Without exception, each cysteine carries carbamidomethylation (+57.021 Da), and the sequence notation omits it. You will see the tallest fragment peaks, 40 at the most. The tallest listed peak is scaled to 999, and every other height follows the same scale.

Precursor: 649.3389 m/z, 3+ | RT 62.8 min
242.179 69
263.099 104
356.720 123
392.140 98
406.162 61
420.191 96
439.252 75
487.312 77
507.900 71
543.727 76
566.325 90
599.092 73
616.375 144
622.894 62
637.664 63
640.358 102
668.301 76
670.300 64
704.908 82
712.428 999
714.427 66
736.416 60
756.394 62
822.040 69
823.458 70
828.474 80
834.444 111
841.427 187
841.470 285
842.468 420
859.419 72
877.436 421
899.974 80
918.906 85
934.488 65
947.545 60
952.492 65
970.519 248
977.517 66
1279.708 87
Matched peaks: 487.31 y4, 712.43 y6, 356.72 y6^2, 841.47 y7, 970.52 y8, 1279.71 y11, 640.36 y11^2, 842.47 y14^2, 899.97 y15^2, 263.10 b2, 392.14 b3, 877.44 b7, 823.46 y7-H2O, 952.49 y8-H2O, 859.42 b7-H2O, 439.25 PLVE internal, 566.33 PQNLI internal
Best hit: FDEFKPLVEEPQNLIK
Confidence: 0.99
Modifications: none
Monoisotopic mass: 1945.0197 Da
Precursor mass error: -12.7 ppm
Share of listed intensity explained: 65%
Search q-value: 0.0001
Precursor neutral mass: 1944.995 Da
Peptide ends: one end was not made by the enzyme
Residues the ladder does not order: F4-K5, P6-L7, P11-Q12, N13-K16

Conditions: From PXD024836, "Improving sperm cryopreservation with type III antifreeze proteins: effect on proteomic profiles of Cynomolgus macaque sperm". Conditions of this sample: organism: Macaca fascicularis; material: sperm. Proteins were cut into peptides with trypsin. Which instrument? timsTOF Pro.